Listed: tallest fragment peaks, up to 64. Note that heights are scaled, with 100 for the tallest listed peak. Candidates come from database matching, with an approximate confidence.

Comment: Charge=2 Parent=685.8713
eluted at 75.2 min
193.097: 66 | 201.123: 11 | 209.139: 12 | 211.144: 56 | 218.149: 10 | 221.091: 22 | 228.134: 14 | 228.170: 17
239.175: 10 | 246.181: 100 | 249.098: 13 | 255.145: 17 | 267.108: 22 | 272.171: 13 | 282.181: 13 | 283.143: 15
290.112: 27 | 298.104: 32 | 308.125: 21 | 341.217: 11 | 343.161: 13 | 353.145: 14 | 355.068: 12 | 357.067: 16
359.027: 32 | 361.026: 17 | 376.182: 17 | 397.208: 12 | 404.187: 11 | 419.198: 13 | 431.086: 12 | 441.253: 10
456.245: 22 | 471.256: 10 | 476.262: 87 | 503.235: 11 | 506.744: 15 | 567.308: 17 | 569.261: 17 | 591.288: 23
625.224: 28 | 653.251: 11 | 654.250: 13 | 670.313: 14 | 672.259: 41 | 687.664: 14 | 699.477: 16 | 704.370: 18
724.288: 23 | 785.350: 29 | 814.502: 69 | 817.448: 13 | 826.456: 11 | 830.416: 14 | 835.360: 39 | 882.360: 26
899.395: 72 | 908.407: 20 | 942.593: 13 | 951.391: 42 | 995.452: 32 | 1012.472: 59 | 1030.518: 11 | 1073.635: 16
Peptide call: [-17.0265]-QGEMKDLNLIVK, probability 0.99
Mods: cyclisation to pyroglutamate on the N-terminus
Theoretical neutral mass: 1369.7275 Da
Matched intensity: 40%
Backbone bonds with an ion: 8 of 11
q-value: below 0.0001
Observed mass: 1369.728 Da
Residues whose order the peaks leave open: Q1-E3, V11-K12
Peak assignments: 246.181 (y2), 699.477 (y6), 814.502 (y7), 942.593 (y8), 1073.635 (y9), 298.104 (b3), 672.259 (b6), 785.350 (b7), 899.395 (b8), 1012.472 (b9), 506.744 (b9++), 228.170 (y2-H2O), 654.250 (b6-H2O), 882.360 (b8-NH3), 995.452 (b9-NH3), 341.217 (internal-LNL), 343.161 (internal-DLN), 456.245 (internal-DLNL), 471.256 (internal-KDLN)

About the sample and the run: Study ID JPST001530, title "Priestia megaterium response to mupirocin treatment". Organism: Priestia megaterium NBRC 15308 = ATCC 14581. Proteolytic enzyme: trypsin. Source instrument: Q Exactive.